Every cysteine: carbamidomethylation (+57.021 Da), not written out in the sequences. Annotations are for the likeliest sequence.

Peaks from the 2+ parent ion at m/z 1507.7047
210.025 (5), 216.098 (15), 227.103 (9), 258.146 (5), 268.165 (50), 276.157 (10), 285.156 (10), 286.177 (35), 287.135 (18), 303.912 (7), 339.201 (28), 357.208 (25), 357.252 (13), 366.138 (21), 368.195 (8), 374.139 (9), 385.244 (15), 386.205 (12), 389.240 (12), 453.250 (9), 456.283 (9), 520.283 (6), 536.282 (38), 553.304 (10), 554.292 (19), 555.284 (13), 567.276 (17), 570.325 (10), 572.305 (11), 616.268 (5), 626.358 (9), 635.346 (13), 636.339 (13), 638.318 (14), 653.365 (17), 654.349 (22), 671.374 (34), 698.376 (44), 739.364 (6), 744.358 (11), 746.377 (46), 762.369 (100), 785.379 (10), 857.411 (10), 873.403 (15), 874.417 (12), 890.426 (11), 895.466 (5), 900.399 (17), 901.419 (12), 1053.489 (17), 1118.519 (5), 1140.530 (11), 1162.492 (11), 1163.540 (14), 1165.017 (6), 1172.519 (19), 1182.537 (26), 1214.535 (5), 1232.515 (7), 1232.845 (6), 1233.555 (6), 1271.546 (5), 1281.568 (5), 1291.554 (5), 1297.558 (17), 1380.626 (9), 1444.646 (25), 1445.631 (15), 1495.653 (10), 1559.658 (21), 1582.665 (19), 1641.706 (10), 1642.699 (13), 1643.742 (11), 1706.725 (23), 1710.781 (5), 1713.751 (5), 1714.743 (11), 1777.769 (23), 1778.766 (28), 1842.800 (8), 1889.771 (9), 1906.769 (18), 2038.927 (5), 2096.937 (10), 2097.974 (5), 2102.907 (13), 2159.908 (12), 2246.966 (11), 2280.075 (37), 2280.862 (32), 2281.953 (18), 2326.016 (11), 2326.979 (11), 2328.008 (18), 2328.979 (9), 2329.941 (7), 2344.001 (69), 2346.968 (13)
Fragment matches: {"762.369": "y6", "2344.001": "y20", "268.165": "b3-H2O", "698.376": "y6-CH4SO", "536.282": "y4", "286.177": "b3", "671.374": "b7", "1778.766": "y14 13C", "1182.537": "y9", "1444.646": "y11", "1777.769": "y14", "1706.725": "y13", "654.349": "b7-NH3", "1559.658": "y12", "1172.519": "y20^2+", "287.135": "int(ANT)", "653.365": "b7-H2O", "1297.558": "y10", "567.276": "int(PSGPVE)", "1053.489": "y8", "873.403": "y7-NH3", "385.244": "b4", "216.098": "int(NT)", "2102.907": "y17", "357.252": "a4", "389.240": "y3", "386.205": "int(VANT)", "744.358": "y6-H2O", "2326.016": "y20-H2O", "2246.966": "y19", "2326.979": "y20-NH3", "890.426": "y7", "1495.653": "y12-CH4SO", "553.304": "b6-NH3", "276.157": "y2", "570.325": "b6", "285.156": "int(VAN)", "456.283": "b5", "227.103": "int(PE)", "374.139": "int(PEM[Oxidation])", "1889.771": "y15-NH3", "1380.626": "y11-CH4SO", "1842.800": "y15-CH4SO", "1233.555": "y10-CH4SO", "895.466": "b10-NH3", "258.146": "y2-H2O", "616.268": "int(PEM[Oxidation]LE)", "1271.546": "y22-NH3^2+", "1214.535": "y21-NH3^2+", "2038.927": "y17-CH4SO"}
Sequence: VSVVANTPSGPVEAFDFDEYQPEM[Oxidation]LEK
Assignment confidence: high, 99%
Other candidates: none
Modifications: oxidation on M24
Theoretical neutral mass: 3013.3903 Da
Backbone bonds with an ion: 19 of 26
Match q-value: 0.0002
Precursor neutral mass: 3013.395 Da
Stretches of unproven order: V1-V3, S9-G10, P11-E13, P22-E23, E26-K27

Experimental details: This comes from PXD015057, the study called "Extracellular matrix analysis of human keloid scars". Sample origin: Homo sapiens. Sample conditions: material: dermis (de-epithelialized skin); extract: 0.5 M sodium chloride (loosely bound ECM fraction). Protein cleavage by trypsin. Tandem mass spectra were obtained on Q Exactive.